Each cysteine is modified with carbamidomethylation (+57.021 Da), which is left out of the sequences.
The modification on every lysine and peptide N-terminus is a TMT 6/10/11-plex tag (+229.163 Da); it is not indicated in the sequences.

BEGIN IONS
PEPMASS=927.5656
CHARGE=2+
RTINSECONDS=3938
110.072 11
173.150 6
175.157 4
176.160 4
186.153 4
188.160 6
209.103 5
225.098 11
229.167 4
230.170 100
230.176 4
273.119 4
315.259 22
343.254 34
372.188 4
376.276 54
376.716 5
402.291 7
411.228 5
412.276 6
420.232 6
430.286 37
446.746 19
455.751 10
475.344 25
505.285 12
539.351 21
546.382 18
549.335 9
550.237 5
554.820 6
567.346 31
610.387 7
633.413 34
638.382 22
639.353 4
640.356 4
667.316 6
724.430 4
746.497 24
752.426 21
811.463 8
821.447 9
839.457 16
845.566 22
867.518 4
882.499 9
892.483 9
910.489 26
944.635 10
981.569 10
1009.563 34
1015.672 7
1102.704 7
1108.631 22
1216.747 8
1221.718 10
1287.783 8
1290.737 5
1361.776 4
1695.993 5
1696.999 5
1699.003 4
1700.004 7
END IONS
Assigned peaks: 376.276 y1 | 475.344 y2 | 546.382 y3 | 633.413 y4 | 746.497 y5 | 845.566 y6 | 944.635 y7 | 1015.672 y8 | 1102.704 y9 | 1216.747 y10 | 1287.783 y11 | 343.254 b1 | 430.286 b2 | 567.346 b3 | 638.382 b4 | 752.426 b5 | 839.457 b6 | 910.489 b7 | 455.751 b7 2+ | 1009.563 b8 | 505.285 b8 2+ | 1108.631 b9 | 554.820 b9 2+ | 1221.718 b10 | 412.276 b2-H2O | 549.335 b3-H2O | 821.447 b6-H2O | 892.483 b7-H2O | 446.746 b7-H2O 2+ | 1290.737 b11-H2O | 1361.776 b12-H2O | 315.259 a1 | 402.291 a2 | 539.351 a3 | 610.387 a4 | 724.430 a5 | 811.463 a6 | 882.499 a7 | 981.569 a8 | 209.103 int. HA | 225.098 int. SH | 273.119 int. ANS | 372.188 int. NSAV | 110.072 imm H | 230.170 cleaved tag
Plausible peptides: {"LSHANSAVVLSAVK": "firm"}
Mods: only the fixed ones; Matched intensity: 89%; Cleavages seen: 13 of 13; Stretches of unproven order: none

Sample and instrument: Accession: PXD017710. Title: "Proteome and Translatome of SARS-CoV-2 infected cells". The origin of the sample is Homo sapiens. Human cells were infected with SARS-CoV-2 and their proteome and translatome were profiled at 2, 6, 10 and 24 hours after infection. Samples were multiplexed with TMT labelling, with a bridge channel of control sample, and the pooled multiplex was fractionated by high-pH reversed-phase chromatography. Sample conditions: run type: fraction series; material: cells; fraction: 8. Digest: trypsin. MS instrument: Q Exactive HF | fragmentation: HCD.